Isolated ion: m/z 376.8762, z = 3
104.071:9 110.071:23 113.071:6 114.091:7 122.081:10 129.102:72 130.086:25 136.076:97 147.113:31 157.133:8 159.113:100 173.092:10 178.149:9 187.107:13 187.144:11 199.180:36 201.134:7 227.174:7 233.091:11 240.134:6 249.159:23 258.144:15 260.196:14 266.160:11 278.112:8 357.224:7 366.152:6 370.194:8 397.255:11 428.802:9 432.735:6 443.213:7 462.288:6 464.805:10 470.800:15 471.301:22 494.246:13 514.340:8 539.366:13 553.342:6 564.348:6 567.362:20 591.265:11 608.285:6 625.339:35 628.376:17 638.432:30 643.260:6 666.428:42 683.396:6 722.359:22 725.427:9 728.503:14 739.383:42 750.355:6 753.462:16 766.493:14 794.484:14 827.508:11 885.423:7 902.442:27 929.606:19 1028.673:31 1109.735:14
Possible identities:
  IIYNGGNHKL (firm)
Modified residues: none
Molecular formula: C51H81N15O14
Monoisotopic mass: 1127.6087 Da
Precursor error: -1.7 ppm
Intensity explained: 31%
Backbone bonds with an ion: 5 of 9
Protein's organism: Homo sapiens
Assigned peaks: 260.196 = y2; 397.255 = y3; 625.339 = y6; 739.383 = y7; 370.194 = y7++; 902.442 = y8; 227.174 = b2; 114.091 = y1-H2O; 722.359 = y7-NH3; 885.423 = y8-NH3; 443.213 = y8-NH3++; 199.180 = a2; 366.152 = internal GGNH; 110.071 = imm H; 136.076 = imm Y

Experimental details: Organism(s): Homo sapiens. Detergent lysis, W6/32 anti-HLA class I immunoprecipitation, acid elution, reversed-phase prefractionation pooled into two fractions (odd/even), nano-UPLC-MS/MS on Orbitrap Fusion Lumos, unspecific cleavage, label-free. Recorded for this sample: strain: Jurkat; material: cells; health: T-cell acute lymphoblastic leukemia; treatment: lysis with Triton X-100; dose: 0.113% (w/v); detergent concentration: high relative to critical micelle concentration; extract: HLA class I immunoprecipitation (W6/32); fraction: pooled odd fractions. Undigested sample; no protease applied. MS/MS acquired on Orbitrap Fusion Lumos.